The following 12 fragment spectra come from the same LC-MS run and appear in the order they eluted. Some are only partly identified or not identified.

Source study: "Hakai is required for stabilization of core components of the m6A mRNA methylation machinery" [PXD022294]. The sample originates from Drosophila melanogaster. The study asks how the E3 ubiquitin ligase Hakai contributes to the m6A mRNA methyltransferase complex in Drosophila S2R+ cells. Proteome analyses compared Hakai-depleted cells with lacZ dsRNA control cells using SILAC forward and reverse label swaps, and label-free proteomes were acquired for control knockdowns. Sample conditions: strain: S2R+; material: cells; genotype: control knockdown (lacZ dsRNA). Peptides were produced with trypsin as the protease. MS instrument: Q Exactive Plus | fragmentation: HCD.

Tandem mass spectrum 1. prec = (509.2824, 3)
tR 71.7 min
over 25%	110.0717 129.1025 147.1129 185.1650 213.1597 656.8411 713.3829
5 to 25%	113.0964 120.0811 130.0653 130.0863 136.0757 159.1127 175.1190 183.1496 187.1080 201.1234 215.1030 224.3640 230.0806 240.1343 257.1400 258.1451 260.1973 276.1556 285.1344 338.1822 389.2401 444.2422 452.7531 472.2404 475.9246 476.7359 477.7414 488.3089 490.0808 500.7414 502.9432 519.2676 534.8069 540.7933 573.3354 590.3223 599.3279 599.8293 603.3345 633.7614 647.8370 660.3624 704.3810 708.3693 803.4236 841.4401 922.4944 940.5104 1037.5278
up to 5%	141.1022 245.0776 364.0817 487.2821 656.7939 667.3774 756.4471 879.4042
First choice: VLDEKVHTDVIEK picked at isotope +1 (confidence 99%)
Elemental formula: C67H113N17O23; Source protein: SAXO downstream of blistered (Sdb, A1Z9M5); Protein's organism: Drosophila melanogaster
Fragment annotation:
110.07  imm H
129.10  y1-H2O
130.09  y1-NH3
147.11  y1
185.17  a2
187.11  int. DV-CO
213.16  b2
215.10  int. DV
245.08  int. DE
258.15  y2-H2O
276.16  y2
338.18  int. VHT
389.24  y3
452.75  b8-H2O 2+
472.24  int. DEKV
475.92  y12 3+
488.31  y4
502.94  precursor-H2O 3+
519.27  b9 2+
534.81  y9 2+
590.32  y10-H2O 2+
599.33  y10 2+
599.83  y10 2+ 13C
603.33  y5
647.84  y11-H2O 2+
656.84  y11 2+
704.38  y6
713.38  y12 2+
841.44  y7
922.49  b8
940.51  y8
1037.53  b9

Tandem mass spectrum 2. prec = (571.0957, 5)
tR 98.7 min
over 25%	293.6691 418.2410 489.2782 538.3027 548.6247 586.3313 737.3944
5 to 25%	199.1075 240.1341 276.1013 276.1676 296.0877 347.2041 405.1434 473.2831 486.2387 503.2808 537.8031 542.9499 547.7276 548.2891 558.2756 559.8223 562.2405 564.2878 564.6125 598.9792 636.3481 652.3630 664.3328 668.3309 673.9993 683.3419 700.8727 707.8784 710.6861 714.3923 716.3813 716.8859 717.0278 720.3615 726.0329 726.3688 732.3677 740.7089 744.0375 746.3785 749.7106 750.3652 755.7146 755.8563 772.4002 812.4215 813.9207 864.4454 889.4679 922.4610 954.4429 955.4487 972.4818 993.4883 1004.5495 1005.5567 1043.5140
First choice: ESVFHQIAERPNKESPTSVGAPAAATR picked at isotope +1 (confidence 60%)
Fragment annotation:
240.13  int. APA
276.17  y2
293.67  y6 2+
347.20  y3
418.24  y4
489.28  y5
586.33  y6
714.39  y8
755.71  b21 3+

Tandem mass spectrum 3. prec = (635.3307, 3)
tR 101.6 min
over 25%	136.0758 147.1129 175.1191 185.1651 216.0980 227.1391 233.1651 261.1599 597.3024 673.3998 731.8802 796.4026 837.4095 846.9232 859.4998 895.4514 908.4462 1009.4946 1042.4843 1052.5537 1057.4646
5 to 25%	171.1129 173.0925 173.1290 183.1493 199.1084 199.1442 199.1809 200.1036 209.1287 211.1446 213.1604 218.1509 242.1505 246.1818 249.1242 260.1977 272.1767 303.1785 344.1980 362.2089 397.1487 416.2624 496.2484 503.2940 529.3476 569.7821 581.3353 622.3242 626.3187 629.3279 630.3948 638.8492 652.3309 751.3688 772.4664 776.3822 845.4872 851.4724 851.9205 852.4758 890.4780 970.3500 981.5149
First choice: IPTEADDSSKSVGLSLQR picked at isotope +1 (confidence 99%)
Elemental formula: C79H135N23O31; Source protein: Ubiquitin carboxyl-terminal hydrolase 7 (Usp7, Q9VYQ8); Protein's organism: Drosophila melanogaster
Fragment annotation:
175.12  y1
183.15  a2
211.14  b2
303.18  y2
416.26  y3
503.29  y4
581.34  y11 2+
597.30  y17 3+
629.33  precursor-NH3 3+
638.85  y12 2+
673.40  y6
731.88  y14 2+
772.47  y7
796.40  y15 2+
846.92  y16 2+
859.50  y8
895.45  y17 2+

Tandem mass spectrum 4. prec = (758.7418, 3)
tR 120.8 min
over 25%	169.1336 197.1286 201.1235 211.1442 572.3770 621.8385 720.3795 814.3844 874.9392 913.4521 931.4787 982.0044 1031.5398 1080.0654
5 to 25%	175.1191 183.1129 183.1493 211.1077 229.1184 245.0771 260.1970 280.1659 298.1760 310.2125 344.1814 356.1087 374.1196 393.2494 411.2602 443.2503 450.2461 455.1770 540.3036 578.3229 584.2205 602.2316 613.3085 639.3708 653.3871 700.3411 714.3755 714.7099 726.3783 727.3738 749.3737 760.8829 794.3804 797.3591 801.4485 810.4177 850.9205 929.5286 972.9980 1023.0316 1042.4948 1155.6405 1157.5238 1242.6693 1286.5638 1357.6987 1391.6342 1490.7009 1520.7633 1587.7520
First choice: IPVTLEVYDSPEKNDPSKLK picked at isotope +2 (confidence 99%)
Elemental formula: C102H166N24O34; Source protein: N-terminal kinase-like protein (yata, Q9VAH7); Protein's organism: Drosophila melanogaster
Fragment annotation:
169.13  int. PV-CO
183.11  int. VT-H2O
183.15  a2
197.13  int. PV
201.12  int. VT
211.11  int. EV-H2O
211.14  b2
229.12  int. EV
260.20  y2
280.17  int. PVT-H2O
298.18  int. PVT
310.21  b3
344.18  int. TLE
393.25  b4-H2O
411.26  b4
443.25  int. VTLE
540.30  int. PVTLE
572.38  y5
578.32  y10 2+
621.84  y11 2+
639.37  int. PVTLEV
653.39  b6
720.38  y19 3+
760.88  y13 2+
801.45  y7
810.42  y14 2+
850.92  b15 2+
874.94  y15 2+
931.48  y16 2+
973.00  y17-H2O 2+
982.00  y17 2+
1023.03  y18-NH3 2+
1031.54  y18 2+
1080.07  y19 2+
1155.64  y10
1242.67  y11
1357.70  y12
1520.76  y13

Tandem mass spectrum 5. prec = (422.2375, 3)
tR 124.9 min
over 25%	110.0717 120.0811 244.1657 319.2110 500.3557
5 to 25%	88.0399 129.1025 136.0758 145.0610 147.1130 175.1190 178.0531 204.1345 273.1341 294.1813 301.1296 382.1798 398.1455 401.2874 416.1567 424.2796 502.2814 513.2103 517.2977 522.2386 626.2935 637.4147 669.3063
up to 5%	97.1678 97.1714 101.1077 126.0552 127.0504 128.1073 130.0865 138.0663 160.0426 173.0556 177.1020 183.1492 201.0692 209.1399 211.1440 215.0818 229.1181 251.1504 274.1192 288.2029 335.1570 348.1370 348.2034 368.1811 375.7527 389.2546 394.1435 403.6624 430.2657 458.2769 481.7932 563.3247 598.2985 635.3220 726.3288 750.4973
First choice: HYDPLHVLLR picked at isotope +2 (confidence 90%)
Elemental formula: C59H91N17O14; Source protein: E3 ubiquitin-protein ligase Ubr3 (Ubr3, Q9W3M3); Protein's organism: Drosophila melanogaster
Fragment annotation:
88.04  imm D
110.07  imm H
136.08  imm Y
175.12  y1
183.15  int. PL-CO
211.14  int. PL
251.15  int. LH
273.13  a2
288.20  y2
301.13  b2
319.21  y5 2+
348.20  int. PLH
375.75  y6 2+
382.18  b6 2+
398.15  b3-H2O
401.29  y3
416.16  b3
424.28  y7 2+
481.79  y8 2+
500.36  y4
513.21  b4
563.32  y9 2+
598.30  a5
626.29  b5
637.41  y5
750.50  y6

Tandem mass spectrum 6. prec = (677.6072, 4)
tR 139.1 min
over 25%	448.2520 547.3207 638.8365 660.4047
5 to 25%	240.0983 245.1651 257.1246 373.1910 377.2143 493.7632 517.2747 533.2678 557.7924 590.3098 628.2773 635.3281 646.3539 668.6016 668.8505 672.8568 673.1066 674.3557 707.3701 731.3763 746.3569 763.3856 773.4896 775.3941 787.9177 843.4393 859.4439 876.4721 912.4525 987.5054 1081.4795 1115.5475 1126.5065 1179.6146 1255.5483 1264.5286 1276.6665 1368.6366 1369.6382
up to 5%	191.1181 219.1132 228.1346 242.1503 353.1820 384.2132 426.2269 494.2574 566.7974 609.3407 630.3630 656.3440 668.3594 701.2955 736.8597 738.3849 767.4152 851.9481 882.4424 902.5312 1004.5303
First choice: QQLQHQLQQLNAPPGLHELSEAAR picked at isotope +1 (confidence 99%)
Elemental formula: C116H188N38O37
Fragment annotation:
228.13  int. LN
240.10  b2-NH3
242.15  int. QL
257.12  b2
353.18  b3-NH3
373.19  b6-H2O 2+
426.23  y12 3+
493.76  b8-H2O 2+
494.26  b8-NH3 2+
533.27  y5
557.79  b9-H2O 2+
566.80  b9 2+
590.31  y11 2+
635.33  b5
638.84  y12 2+
646.35  y6
672.86  precursor-H2O 4+
673.11  precursor-NH3 4+
674.36  y13 2+
707.37  b12-NH3 2+
731.38  y14 2+
746.36  b6-NH3
763.39  b6
775.39  y7
787.92  y15 2+
843.44  y16-NH3 2+
851.95  y16 2+
859.44  b7-NH3
876.47  b7
912.45  y8
987.51  b8-NH3
1004.53  b8
1179.61  y11
1276.67  y12

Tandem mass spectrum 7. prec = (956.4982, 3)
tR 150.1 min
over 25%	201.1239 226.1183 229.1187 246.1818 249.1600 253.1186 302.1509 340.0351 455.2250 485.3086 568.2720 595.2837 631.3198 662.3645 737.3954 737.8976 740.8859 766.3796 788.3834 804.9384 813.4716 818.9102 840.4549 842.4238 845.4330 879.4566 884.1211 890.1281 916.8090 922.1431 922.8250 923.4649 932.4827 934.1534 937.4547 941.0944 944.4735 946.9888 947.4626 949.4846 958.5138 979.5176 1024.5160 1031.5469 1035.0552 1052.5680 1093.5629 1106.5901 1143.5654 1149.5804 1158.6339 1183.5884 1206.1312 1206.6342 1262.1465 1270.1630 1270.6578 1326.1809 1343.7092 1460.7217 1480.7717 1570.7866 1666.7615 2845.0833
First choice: TPQQLNDEFIAKHNASILHLYEGAR picked at isotope +2 (confidence 99%)
Elemental formula: C127H197N37O39; Source protein: N(Alpha)-acetyltransferase 15/16, isoform A (Naa15-16, Q9VWI2); Protein's organism: Drosophila melanogaster
Fragment annotation:
455.23  b4
595.28  y5
740.89  y13 2+
804.94  y14 2+
818.91  b14 2+
840.45  y15 2+
845.43  y7
922.14  y24 3+
958.51  y8
1035.06  y18 2+
1149.58  y20 2+
1158.63  y10
1206.13  y21 2+
1206.63  y21 2+ 13C
1270.16  y22 2+
1270.66  y22 2+ 13C
1343.71  y12
1480.77  y13

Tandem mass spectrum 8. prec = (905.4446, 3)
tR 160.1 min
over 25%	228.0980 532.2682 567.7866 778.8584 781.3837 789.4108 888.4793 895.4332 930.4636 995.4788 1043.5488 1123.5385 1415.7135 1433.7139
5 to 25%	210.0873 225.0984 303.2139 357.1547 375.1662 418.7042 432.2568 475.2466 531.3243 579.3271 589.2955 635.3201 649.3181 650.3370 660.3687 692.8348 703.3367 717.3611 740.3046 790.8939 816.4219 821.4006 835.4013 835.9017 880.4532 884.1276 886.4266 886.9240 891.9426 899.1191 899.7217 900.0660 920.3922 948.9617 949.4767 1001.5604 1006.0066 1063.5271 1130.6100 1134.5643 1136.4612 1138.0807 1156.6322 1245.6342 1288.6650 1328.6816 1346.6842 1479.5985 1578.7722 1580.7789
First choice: HRDLQGELNAYSGDILNLNQQADK picked at isotope +2 (confidence 90%)
Elemental formula: C114H182N36O41; Source protein: Karst, isoform E (kst, A8JNJ6); Protein's organism: Drosophila melanogaster
Fragment annotation:
418.70  b7 2+
475.25  b8 2+
532.27  b9 2+
567.79  b10 2+
589.30  y5
649.32  b11 2+
650.34  b5
692.83  b12 2+
703.34  y6
778.86  b14 2+
781.38  y14-NH3 2+
816.42  y7
835.40  b15 2+
835.90  b15 2+ 13C
891.94  b16 2+
930.46  y8
948.96  b17 2+
949.48  b8
1043.55  y9
1063.53  b9
1134.56  b10
1156.63  y10
1328.68  y12
1415.71  y13
1578.77  y14

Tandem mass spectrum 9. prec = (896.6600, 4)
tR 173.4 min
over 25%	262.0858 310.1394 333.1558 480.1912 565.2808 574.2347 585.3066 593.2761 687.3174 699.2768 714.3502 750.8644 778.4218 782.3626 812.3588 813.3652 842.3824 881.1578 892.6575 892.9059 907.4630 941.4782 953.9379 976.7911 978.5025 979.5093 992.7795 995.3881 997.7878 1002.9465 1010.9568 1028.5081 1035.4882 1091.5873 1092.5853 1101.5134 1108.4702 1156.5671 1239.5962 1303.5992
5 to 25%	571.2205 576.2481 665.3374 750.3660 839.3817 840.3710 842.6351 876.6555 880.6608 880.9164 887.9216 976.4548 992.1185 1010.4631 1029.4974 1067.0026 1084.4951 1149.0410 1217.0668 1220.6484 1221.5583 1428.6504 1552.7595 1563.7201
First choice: FANM[Oxidation]LGEDVASHYLDLNNPYMQSNIEYM[Dioxidation]KK (confidence 25%); alternatively FANM[Oxidation]LGEDVASHYLDLNNPYM[Dioxidation]QSNIEYMKK (confidence 10%)
Fragment annotation, taking the likeliest candidate:
333.16  b3
480.19  b4
565.28  a5
576.25  b5-NH3
593.28  b5
782.36  y12 2+
839.38  y13 2+
840.37  b15 2+
880.66  precursor-CH4SO 4+
880.92  precursor-CH4SO 4+ 13C
953.94  b17 2+
997.79  y25 3+
1010.46  y16 2+
1010.96  b18 2+
1035.49  y26 3+
1067.00  y17 2+
1084.50  y27 3+
1217.07  y19 2+
1303.60  y10
1563.72  y12

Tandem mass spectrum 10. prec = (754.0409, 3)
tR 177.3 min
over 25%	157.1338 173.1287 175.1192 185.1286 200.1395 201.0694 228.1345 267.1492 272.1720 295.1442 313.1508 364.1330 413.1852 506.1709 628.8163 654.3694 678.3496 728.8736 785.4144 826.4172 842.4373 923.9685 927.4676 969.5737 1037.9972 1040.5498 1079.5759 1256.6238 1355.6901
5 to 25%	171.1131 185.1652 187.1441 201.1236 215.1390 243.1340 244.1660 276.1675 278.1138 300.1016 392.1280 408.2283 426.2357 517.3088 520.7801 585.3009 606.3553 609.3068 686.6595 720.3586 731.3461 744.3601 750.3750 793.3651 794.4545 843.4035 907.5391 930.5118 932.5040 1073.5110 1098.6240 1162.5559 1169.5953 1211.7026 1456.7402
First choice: LAC[Nethylmaleimide]YNLTVSELTGDHQLTR picked at isotope +1 (confidence 99%)
Elemental formula: C97H155N27O33S; Source protein: U5 small nuclear ribonucleoprotein 200 kDa helicase (Brr2, Q9VUV9); Protein's organism: Drosophila melanogaster
Fragment annotation:
157.13  a2
173.13  int. TV-CO
175.12  y1
185.13  b2
187.14  int. LT-CO
200.14  int. NL-CO
201.12  int. TV
215.14  int. LT
228.13  int. NL
243.13  int. EL
276.17  y2
278.11  int. YN
300.10  int. AC[Nethylmaleimide]
364.13  int. C[Nethylmaleimide]Y-CO
392.13  int. C[Nethylmaleimide]Y
413.19  b3
506.17  int. C[Nethylmaleimide]YN
517.31  y4
520.78  y9 2+
585.30  y10 2+
628.82  y11 2+
654.37  y5
678.35  y12 2+
720.36  y13-NH3 2+
728.87  y13 2+
785.41  y14 2+
826.42  y7
842.44  y15 2+
923.97  y16 2+
927.47  y8
1038.00  y17 2+
1040.55  y9
1073.51  y18 2+
1169.60  y10
1256.62  y11
1355.69  y12
1456.74  y13

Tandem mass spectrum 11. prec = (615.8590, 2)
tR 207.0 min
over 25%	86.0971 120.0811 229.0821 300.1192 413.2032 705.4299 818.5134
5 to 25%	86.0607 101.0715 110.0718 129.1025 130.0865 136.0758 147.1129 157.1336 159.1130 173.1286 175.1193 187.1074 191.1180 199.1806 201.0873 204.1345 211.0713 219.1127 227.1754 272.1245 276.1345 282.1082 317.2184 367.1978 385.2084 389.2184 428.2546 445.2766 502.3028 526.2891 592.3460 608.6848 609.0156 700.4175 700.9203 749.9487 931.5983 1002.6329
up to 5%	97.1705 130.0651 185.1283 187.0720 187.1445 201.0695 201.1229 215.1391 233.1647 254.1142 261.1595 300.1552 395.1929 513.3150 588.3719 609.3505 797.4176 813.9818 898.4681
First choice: [Acetyl]-ADAIIIFQLGK (confidence 70%)
Fragment annotation:
86.06  a1
86.10  imm L/I
101.07  imm Q
120.08  imm F
129.10  y1-H2O
130.09  y1-NH3
147.11  y1
157.13  int. AI-CO
185.13  int. AI
187.07  int. DA
187.11  y2-NH3
199.18  int. II-CO
201.09  a2
204.13  y2
211.07  b2-H2O
227.18  int. II
229.08  b2
233.16  int. IF-CO
261.16  int. IF
272.12  a3
276.13  int. FQ
282.11  b3-H2O
300.12  b3
300.16  int. DAI
317.22  y3
385.21  a4
389.22  int. IFQ
395.19  b4-H2O
413.20  b4
428.25  y4-NH3
445.28  y4
502.30  int. IIFQ
526.29  b5
592.35  y5
705.43  y6
818.51  y7
931.60  y8
1002.63  y9

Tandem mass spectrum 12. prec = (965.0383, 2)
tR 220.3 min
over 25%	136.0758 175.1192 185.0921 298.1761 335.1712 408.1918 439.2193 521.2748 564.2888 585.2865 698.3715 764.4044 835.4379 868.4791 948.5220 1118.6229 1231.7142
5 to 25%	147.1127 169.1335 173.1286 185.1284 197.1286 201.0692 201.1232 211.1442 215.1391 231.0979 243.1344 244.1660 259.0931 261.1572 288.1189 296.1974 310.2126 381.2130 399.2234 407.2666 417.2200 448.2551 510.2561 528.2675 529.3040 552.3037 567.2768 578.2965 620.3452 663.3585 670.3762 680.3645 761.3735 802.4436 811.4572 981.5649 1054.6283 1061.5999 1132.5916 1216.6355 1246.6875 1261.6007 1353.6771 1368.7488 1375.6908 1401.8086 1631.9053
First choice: [Delta:H(2)C(2)]-SAITEGLIGILSQVLM[Oxidation]NK (confidence 85%)
Fragment annotation:
147.11  y1
173.13  int. LS-CO
185.09  b2
185.13  int. AI
197.13  int. IT-H2O
201.12  int. LS
215.14  int. IT
231.10  int. TE
261.16  y2
288.12  int. TEG
298.18  b3
381.21  b4-H2O
399.22  b4
408.19  y3
510.26  b5-H2O
521.27  y4
528.27  b5
567.28  b6-H2O
585.29  b6
620.35  y5
670.38  a7
680.36  b7-H2O
698.37  b7
811.46  b8
835.44  y7
868.48  b9
948.52  y8
981.56  b10
1054.63  y10-CH4SO
1061.60  y9
1118.62  y10
1231.71  y11
1401.81  y13
1631.91  y15